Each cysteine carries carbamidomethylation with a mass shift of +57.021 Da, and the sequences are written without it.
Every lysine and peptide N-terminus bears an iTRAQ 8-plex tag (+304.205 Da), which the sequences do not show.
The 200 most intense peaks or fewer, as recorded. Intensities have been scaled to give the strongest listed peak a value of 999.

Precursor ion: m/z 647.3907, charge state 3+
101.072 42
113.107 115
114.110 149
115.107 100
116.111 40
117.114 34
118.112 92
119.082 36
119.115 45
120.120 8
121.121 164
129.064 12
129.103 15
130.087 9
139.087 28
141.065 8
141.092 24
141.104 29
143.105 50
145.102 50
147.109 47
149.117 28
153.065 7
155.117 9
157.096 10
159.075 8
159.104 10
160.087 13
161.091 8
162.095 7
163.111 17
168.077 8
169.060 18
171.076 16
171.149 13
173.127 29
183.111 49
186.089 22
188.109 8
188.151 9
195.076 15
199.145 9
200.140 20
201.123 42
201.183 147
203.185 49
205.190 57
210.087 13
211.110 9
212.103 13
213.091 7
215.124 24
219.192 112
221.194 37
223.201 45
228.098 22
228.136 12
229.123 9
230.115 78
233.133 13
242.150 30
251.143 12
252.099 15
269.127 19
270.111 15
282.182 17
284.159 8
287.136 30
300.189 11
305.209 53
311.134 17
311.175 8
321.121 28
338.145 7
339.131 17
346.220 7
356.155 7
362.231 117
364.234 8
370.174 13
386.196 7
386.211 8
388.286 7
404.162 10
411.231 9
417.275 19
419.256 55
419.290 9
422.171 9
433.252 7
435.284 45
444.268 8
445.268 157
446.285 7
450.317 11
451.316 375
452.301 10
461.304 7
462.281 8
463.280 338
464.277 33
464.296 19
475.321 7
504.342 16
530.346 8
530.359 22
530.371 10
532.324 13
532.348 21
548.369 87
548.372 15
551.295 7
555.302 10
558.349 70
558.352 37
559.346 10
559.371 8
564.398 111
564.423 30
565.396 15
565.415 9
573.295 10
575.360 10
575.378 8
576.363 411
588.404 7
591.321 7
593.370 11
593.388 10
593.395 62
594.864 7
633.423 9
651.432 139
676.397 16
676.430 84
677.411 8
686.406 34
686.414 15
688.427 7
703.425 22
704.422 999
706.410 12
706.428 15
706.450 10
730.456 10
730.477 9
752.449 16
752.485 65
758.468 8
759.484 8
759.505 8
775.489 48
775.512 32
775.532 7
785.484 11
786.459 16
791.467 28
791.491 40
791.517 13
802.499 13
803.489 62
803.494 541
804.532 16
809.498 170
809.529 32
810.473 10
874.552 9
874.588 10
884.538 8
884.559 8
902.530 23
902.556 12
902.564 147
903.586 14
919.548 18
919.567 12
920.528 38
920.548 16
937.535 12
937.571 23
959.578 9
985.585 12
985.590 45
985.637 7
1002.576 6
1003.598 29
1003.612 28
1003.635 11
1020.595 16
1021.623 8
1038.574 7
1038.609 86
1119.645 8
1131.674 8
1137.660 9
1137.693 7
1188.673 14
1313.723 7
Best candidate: GTIQVVTQGTSLK
Assignment confidence: secure
Lower-ranked matches: none
Modifications: only the fixed ones
Monoisotopic mass: 1939.1563 Da
Backbone bonds with an ion: 12 of 12
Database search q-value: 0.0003
Protein: D-3-phosphoglycerate dehydrogenase (Phgdh, Q61753)
Residues whose order the peaks leave open: none
Explained peaks:
101.072	imm(Q)
113.107	tag reporter
114.110	tag reporter
115.107	tag reporter
116.111	tag reporter
117.114	tag reporter
118.112	tag reporter
119.115	tag reporter
120.120	tag reporter
121.121	tag reporter
141.065	int. GT-H2O
159.075	int. GT
171.149	int. VV-CO
173.127	int. VT-CO
183.111	int. VT-H2O
199.145	int. VV
201.123	int. VT
212.103	int. TQ-H2O
230.115	int. TQ
242.150	int. IQ
282.182	int. VVT-H2O
287.136	int. TQG
300.189	int. VVT
305.209	intact tag
362.231	b1
435.284	a2
445.268	b2-H2O
451.316	y1
463.280	b2
548.372	a3
558.352	b3-H2O
564.398	y2
576.363	b3
633.423	y3-H2O
651.432	y3
676.430	a4
686.414	b4-H2O
704.422	b4
752.485	y4
775.489	a5
785.484	b5-H2O
786.459	b5-NH3
791.491	y5-H2O
803.494	b5
809.498	y5
884.538	b6-H2O
902.564	b6
919.548	y6-H2O
920.528	y6-NH3
920.548	y6-H2O isotope
937.571	y6
985.590	b7-H2O
1003.612	b7
1020.595	y7-H2O
1038.609	y7
1119.645	y8-H2O
1131.674	b8
1137.660	y8
1188.673	b9

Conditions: The specimen is from Mus musculus. An isogenic pair of normal and Ras-transformed NIH-3T3 mouse fibroblasts was used to test how three chemically different Hsp90 inhibitors (geldanamycin, PU-H71, pochoxime A) change the proteome, and whether transformed cells are more sensitive. Cells were treated at IC25 doses or with DMSO for 24 h, and the eight conditions were multiplexed with iTRAQ 8-plex in three biological experiments, each fractionated before LC-MS/MS. Conditions of this sample: material: cultured fibroblast cells; time: 24 h treatment; medium: DMEM with 10% fetal bovine serum; mixed in run: normal NIH-3T3 and Ras-transformed NIH-3T3 cells treated with vehicle (DMSO), geldanamycin, PU-H71 or pochoxime A. enzyme=trypsin. What were the spectra measured on? TripleTOF 5600.